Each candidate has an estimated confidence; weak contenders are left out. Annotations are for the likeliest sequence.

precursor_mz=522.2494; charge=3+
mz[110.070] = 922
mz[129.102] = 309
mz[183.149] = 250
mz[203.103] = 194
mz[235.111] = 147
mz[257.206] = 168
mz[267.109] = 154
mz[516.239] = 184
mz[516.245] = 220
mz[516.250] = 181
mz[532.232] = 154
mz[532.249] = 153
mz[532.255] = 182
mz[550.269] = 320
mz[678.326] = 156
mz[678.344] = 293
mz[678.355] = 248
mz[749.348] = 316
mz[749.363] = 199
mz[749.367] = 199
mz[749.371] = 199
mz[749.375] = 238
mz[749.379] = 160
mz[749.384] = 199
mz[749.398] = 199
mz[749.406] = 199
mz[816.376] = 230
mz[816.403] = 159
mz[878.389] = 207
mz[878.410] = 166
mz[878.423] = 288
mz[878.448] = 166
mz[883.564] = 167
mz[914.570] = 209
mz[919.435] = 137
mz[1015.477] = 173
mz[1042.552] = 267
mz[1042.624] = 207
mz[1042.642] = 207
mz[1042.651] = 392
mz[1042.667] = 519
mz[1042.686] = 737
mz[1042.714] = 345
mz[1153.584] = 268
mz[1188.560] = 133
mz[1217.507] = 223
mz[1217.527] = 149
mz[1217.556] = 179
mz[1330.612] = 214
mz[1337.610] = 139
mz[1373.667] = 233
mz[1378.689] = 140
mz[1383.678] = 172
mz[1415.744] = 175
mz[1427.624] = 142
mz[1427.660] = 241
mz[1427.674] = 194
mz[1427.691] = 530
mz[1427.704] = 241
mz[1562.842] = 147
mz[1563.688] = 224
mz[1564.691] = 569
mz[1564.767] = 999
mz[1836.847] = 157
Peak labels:
m/z 678.344: y5
m/z 749.375: y6 +A
m/z 878.423: y7 +E
m/z 1015.477: y8 +H
m/z 1217.527: y10 +SD
m/z 1330.612: y11 +I
m/z 1427.674: y12 +P
m/z 550.269: b5
m/z 816.376: b7 +HE
m/z 532.249: b5-H2O
m/z 516.245: p-H2O³⁺
m/z 110.070: imm H
Candidate: HPISDHEATLRCW (tentative) or HPLSDHEATLRCW (tentative)
The I/L forms fit the peaks equally well.
Precursor neutral mass: 1563.726 Da

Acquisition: The specimen is from Homo sapiens. Sample conditions: run type: fraction series; strain: IHW09052; material: HLA-homozygous B lymphoblastoid cells; medium: RPMI with 15% fetal bovine serum and sodium pyruvate; extract: HLA-DQ-bound peptides (SPVL3 antibody affinity eluate); fraction: RP-HPLC fraction 20. Digestion: none; peptides measured without protease treatment. Acquisition instrument: TripleTOF 5600.